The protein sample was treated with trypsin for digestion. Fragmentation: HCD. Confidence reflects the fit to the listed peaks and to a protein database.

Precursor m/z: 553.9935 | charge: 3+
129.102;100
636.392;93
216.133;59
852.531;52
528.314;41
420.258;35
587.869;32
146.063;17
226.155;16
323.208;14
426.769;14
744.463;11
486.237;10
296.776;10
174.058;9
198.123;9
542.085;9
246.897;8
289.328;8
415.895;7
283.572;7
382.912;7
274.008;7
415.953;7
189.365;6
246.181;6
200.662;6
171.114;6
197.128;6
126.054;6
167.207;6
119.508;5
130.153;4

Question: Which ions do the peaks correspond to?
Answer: y1-H2O 129.10 | a1 146.06 | b1 174.06 | PV internal 197.13 | y4++ 216.13 | KP internal 226.16 | y2 246.18 | KPP internal 323.21 | KPPP internal 420.26 | y8++ 426.77 | b4 486.24 | y5 528.31 | y11++ 587.87 | y12++ 636.39 | y8 852.53

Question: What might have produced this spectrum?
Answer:
* [Acetyl]-MSKPPPKPVKPGQVK | 99%